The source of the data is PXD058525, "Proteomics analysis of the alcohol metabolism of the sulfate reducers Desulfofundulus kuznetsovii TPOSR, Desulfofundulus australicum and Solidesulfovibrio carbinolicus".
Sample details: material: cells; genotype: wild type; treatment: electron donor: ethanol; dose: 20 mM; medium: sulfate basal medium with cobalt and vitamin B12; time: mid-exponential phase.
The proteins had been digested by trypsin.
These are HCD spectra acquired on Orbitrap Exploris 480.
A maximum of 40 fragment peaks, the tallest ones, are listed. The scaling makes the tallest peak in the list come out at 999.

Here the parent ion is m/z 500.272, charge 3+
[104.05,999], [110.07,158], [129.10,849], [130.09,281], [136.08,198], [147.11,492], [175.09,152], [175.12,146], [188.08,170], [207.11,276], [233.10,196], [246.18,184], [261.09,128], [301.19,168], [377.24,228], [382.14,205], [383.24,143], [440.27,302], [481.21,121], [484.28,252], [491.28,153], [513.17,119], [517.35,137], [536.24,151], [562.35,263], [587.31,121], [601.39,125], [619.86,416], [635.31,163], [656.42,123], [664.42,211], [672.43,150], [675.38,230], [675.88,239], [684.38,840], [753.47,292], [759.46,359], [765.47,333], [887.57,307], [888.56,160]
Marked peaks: y1 +K at 147.11 | y2 +V at 246.18 | y5 +LEI at 601.39 | y6 +A at 672.43 | y7 +S at 759.46 | y8 +K at 887.57 | y10(2+) +HV at 562.35 | y11(2+) +D at 619.86 | y12(2+) +E at 684.38 | b2 +ME at 261.09 | b4 +DH at 513.17 | y1-H2O at 129.10 | y1-NH3 at 130.09 | y12-H2O(2+) at 675.38 | y12-NH3(2+) at 675.88 | a2 at 233.10 | int EDH at 382.14 | int EDHV at 481.21 | immonium M at 104.05 | immonium H at 110.07
Proposed sequence: MEDHVKSALEIVK
P(correct): 0.99
Elemental formula: C65H111N17O21S
Calculated monoisotopic mass: 1497.7861 Da
From protein: Transcriptional regulator (C3Y92_04355, A0A4P6HJ90)
Position in protein: 1-13
Stretches of unproven order: L9-I11